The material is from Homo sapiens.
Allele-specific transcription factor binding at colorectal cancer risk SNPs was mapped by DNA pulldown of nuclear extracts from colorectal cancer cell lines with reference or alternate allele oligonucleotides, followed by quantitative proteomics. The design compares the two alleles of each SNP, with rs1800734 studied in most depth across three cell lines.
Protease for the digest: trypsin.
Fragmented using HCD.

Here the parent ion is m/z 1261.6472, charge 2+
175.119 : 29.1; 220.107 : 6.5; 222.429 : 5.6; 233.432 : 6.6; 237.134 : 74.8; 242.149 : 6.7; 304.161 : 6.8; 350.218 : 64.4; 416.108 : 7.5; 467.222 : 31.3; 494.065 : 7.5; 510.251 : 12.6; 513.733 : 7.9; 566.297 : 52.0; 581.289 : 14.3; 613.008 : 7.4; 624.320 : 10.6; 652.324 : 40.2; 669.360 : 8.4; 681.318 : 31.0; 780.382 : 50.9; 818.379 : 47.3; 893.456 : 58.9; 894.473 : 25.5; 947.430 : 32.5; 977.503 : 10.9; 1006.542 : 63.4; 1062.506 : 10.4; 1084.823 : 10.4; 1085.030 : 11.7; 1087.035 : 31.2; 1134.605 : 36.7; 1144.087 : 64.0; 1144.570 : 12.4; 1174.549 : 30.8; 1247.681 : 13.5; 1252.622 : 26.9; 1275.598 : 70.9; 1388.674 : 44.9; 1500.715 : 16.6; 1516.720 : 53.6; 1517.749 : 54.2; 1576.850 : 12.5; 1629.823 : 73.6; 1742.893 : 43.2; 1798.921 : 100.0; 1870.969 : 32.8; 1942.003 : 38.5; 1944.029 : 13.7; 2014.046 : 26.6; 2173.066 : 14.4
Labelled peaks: y1 +R at 175.119 | y2 +E at 304.161 | y3 +Y at 467.222 | y4 +V at 566.297 | y5 +D at 681.318 | y6 +H at 818.379 | y7 +E at 947.430 | y9 +NL at 1174.549 | y10 +T at 1275.598 | y11 +L at 1388.674 | y12 +Q at 1516.720 | y13 +L at 1629.823 | y14 +L at 1742.893 | y15 +Q at 1870.969 | y16 +A at 1942.003 | y18 +C[Carbamidomethyl]A at 2173.066 | y18++ at 1087.035 | b2 +VH at 237.134 | b3 +L at 350.218 | b4 +C[Carbamidomethyl] at 510.251 | b5 +A at 581.289 | b6 +A at 652.324 | b7 +Q at 780.382 | b8 +L at 893.456 | b9 +L at 1006.542 | b10 +Q at 1134.605 | b11 +L at 1247.681 | precursor-H2O++ at 1252.622 | int(QL) at 242.149
Plausible peptides:
#1 VHLC[Carbamidomethyl]AAQLLQLTNLEHDVYER [0.99]
Mods: carbamidomethylation on C4
Calculated mass: 2521.2747 Da
Bond coverage: 18 of 20
Protein: Histone deacetylase complex subunit SAP130 (SAP130, Q9H0E3)
Taxon: Homo sapiens